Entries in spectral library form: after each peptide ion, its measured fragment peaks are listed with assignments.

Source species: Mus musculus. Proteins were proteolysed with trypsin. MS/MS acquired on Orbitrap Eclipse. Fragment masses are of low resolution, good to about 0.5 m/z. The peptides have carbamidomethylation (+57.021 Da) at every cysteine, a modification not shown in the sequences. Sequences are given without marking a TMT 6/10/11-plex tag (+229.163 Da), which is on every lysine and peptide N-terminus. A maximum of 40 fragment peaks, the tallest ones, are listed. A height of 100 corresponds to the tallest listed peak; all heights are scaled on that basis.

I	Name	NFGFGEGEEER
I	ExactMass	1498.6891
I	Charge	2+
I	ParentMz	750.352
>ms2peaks
230.20  90.6%;
231.23  16.7%;
248.19  100.0%;
249.12  12.8%;
273.12  19.9%;
290.08  8.0%;
301.24  10.5% y5-H2O++;
304.21  16.5% y2;
316.13  8.8% a1;
344.21  17.5% b1;
345.22  8.4%;
359.20  10.9%;
376.25  20.3%;
397.16  7.2%;
432.12  30.9%;
433.15  16.0%;
442.85  7.4%;
473.24  13.2% b2-H2O;
475.27  9.8%;
491.35  10.0% b2;
503.29  24.3%;
504.45  10.2%;
505.32  10.6% y9++;
531.11  7.9% b3-NH3;
548.22  10.7% b3;
615.28  7.8%;
617.36  20.5%;
619.26  12.2% y5;
646.47  9.7%;
686.41  19.1%;
691.24  8.4%;
717.42  9.1%;
722.44  7.1%;
862.30  9.9%;
863.47  8.6%;
864.43  8.3%;
1009.42  10.1% y9;
1067.45  9.3% b8;
1344.54  23.7%;
1345.46  10.2%
Probability: 99%

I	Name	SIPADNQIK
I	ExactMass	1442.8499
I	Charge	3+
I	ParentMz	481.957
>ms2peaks
226.07  4.6%;
230.17  23.3%;
231.20  2.7%;
243.19  2.3%;
248.24  7.8%;
257.42  3.3%;
264.18  4.8%;
284.14  9.3%;
300.21  6.8%;
317.23  27.1% b1;
341.34  4.4%;
348.85  4.5%;
375.29  4.7%;
376.31  100.0% y1;
377.27  13.2% y1 iso1;
402.33  20.8% a2;
403.28  3.5%;
412.27  5.0% b2-H2O;
430.31  91.9% b2;
431.30  15.2% b2 iso1;
489.38  35.4% y2;
490.35  8.9% y2 iso1;
494.89  2.8%;
499.62  4.5%;
509.18  3.2%;
527.44  3.6% b3;
570.34  6.8%;
593.72  6.5%;
598.42  28.3% b4;
599.47  3.5%;
600.41  10.5% y3-NH3;
617.47  4.5% y3;
713.37  26.9% b5;
714.66  12.7%;
812.26  2.6%;
827.37  6.4% b6;
828.39  2.6% b6 iso1;
927.65  2.4%;
938.48  3.7% b7-NH3;
955.55  4.0% b7
Probability: 99%

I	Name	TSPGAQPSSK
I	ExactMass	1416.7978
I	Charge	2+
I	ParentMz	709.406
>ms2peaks
230.28  67.4%;
248.28  6.4%;
287.24  5.6%;
303.28  9.4% a1;
330.23  6.0%;
331.29  34.8% b1;
354.28  9.0%;
374.22  8.5%;
376.23  14.6% y1;
390.29  13.8% a2;
400.29  11.1% b2-H2O;
418.28  43.3% b2;
463.32  12.2% y2;
473.33  11.1%;
474.32  6.0%;
550.33  9.5% y3;
572.29  11.6% b4;
615.50  15.1%;
629.43  6.7% y4-H2O;
643.33  20.1% b5;
646.84  6.5%;
647.52  100.0% y4;
660.38  10.7%;
694.34  8.1%;
700.37  13.3% parent-H2O++;
743.49  9.0%;
758.39  8.6% y5-NH3;
771.41  35.5% b6;
775.47  9.9% y5;
846.49  10.4% y6;
903.43  7.6% y7;
1000.54  51.3% y8;
1001.49  6.1% y8 iso1;
1087.61  15.3% y9;
1188.61  13.3%;
1259.73  14.5%;
1260.66  45.0%;
1261.68  10.2%;
1262.64  15.7%;
1263.66  23.5%
Probability: 99%

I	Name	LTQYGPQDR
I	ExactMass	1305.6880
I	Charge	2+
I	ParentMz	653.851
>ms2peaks
226.13  12.4%;
230.22  100.0%;
273.13  7.9% y2-NH3;
283.14  6.4%;
315.32  37.5% a1;
341.13  12.1%;
343.28  40.9% b1;
358.22  6.6%;
398.15  7.1%;
400.23  8.4% y3-H2O;
426.30  6.8% b2-H2O;
444.34  23.5% b2;
461.35  8.2%;
481.20  7.3%;
498.26  18.3% y4-NH3;
515.23  9.2% y4;
544.50  15.6% a3;
554.31  7.9%;
555.27  21.6% b3-NH3 or y5-NH3;
561.36  7.1%;
572.36  79.2% b3 or y5;
631.90  8.2%;
644.95  15.1% parent-H2O++;
707.41  16.6% a4;
718.34  12.8% y6-NH3 or b4-NH3;
735.40  53.9% y6;
792.56  49.5% b5;
863.44  18.7% y7;
964.44  53.1% y8;
965.25  6.7% y8 iso1;
1017.60  7.3% b7;
1077.56  20.7%;
1131.59  8.7%;
1132.59  25.9% b8;
1134.52  7.1%;
1148.53  24.3%;
1149.55  81.3%;
1150.58  30.1%;
1151.50  41.0%;
1152.63  68.1%
Probability: 99%

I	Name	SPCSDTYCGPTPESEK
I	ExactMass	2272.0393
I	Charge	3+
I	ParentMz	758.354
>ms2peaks
221.05  9.0%;
230.13  100.0%;
247.85  19.2%;
260.09  9.3%;
273.12  10.2%;
289.24  14.1% a1;
296.36  8.5%;
317.28  15.8% b1;
343.48  13.3%;
345.15  9.5%;
376.27  24.4% y1;
377.15  24.3%;
414.23  10.7% b2;
445.15  9.7%;
456.25  8.3%;
460.12  8.3%;
489.09  8.3%;
502.06  9.3%;
515.88  11.1%;
517.18  23.2%;
518.31  12.2%;
572.37  17.1%;
573.93  11.9%;
574.78  12.8%;
592.28  19.2% y3;
593.35  12.7%;
645.45  9.4%;
697.52  8.7%;
703.35  8.7% y4-H2O;
705.48  8.4%;
717.35  8.5%;
721.35  16.6% y4;
726.93  21.9%;
776.29  13.8% b5;
777.18  10.2%;
818.40  23.6% y5;
819.42  16.8%;
877.25  12.6% b6;
892.87  8.2%;
1297.72  8.0%
Probability: 99%

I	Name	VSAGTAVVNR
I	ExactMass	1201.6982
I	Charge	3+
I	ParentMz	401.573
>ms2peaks
212.14  6.4%;
214.20  4.4%;
229.23  5.2%;
230.24  39.0%;
231.10  4.9%;
238.12  5.4%;
248.18  11.0%;
255.12  12.9%;
272.13  32.5%;
289.14  25.6% y2;
300.28  10.3%;
301.27  21.0% a1;
314.25  7.0% b5-H2O++;
329.31  30.2% b1;
335.88  36.5%;
371.24  12.2% y3-NH3;
388.29  100.0% y3;
389.29  13.8% y3 iso1;
398.29  16.1% b2-H2O;
416.34  43.8% b2;
417.32  7.4% b2 iso1;
459.35  14.9% a3;
469.33  6.9%;
470.26  6.0%;
487.38  96.3% y4 or b3;
488.39  15.2%;
544.33  72.6% b4;
545.37  13.2% b4 iso1;
558.41  23.7% y5;
559.50  6.0% y5 iso1;
601.39  13.6%;
617.39  17.1%;
627.44  30.5% b5-H2O;
628.50  5.3% b5-H2O iso1;
645.42  29.6% b5;
646.54  6.1% b5 iso1;
670.43  11.3%;
688.40  5.0%;
698.39  12.1%;
716.43  14.0% y7 or b6
Probability: 99%